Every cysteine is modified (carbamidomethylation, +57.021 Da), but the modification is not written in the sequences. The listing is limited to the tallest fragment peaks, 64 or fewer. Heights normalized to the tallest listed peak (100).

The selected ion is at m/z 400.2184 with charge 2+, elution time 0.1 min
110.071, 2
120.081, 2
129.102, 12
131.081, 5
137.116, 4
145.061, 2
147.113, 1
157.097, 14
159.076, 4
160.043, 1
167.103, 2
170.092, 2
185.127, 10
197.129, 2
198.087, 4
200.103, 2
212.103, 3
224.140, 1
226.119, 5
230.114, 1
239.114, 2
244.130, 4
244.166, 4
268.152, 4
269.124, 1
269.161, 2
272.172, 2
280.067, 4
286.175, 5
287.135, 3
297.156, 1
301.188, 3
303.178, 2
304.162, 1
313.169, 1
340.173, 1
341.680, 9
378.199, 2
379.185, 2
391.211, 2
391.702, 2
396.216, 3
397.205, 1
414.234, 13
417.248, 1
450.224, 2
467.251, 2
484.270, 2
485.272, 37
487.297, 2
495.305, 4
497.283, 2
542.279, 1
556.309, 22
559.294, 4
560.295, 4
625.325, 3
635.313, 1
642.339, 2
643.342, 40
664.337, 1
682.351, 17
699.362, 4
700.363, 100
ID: VGSAAQTR(+10) (0.99)
Mods: a heavy SILAC label on R8
Molecular formula: C25[13C]6H56N8[15N]4O12
Monoisotopic mass: 798.4223 Da
Mass error: -0.1 ppm
Intensity explained: 79%
Bonds covered: 7 of 7
From protein: ATP synthase F(1) complex subunit alpha, mitochondrial (ATP5F1A, P25705)
Position in protein: 417-424
Organism: Homo sapiens
Stretches of unproven order: none
Matched peaks: y7 (700.363); y6 (643.342); y4 (485.272); y5 (556.309); y7-H2O (682.351); b2 (157.097); y3 (414.234); a2 (129.102); y1 (185.127); y7-H2O²⁺ (341.680); internal SA-CO (131.081); y2 (286.175); b3-H2O (226.119); internal SA (159.076); b3 (244.130); internal QT-H2O (212.103); internal GSAA (287.135); y6-H2O (625.325); p-H2O²⁺ (391.211); p-NH3²⁺ (391.702); internal GS (145.061); internal AQ (200.103); b4-H2O (297.156); y6-H2O²⁺ (313.169); internal QT (230.114); y3-NH3 (397.205)

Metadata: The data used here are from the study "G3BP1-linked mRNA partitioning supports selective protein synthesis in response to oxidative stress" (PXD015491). The material is from Homo sapiens. Sample details: strain: PC-3; material: cells; extract: streptavidin pull-down of APEX-biotinylated proteins; silac mix: light empty-vector APEX control and heavy APEX-G3BP1. Peptides were generated by digestion with trypsin. Spectra were recorded on Orbitrap Fusion Lumos using HCD fragmentation.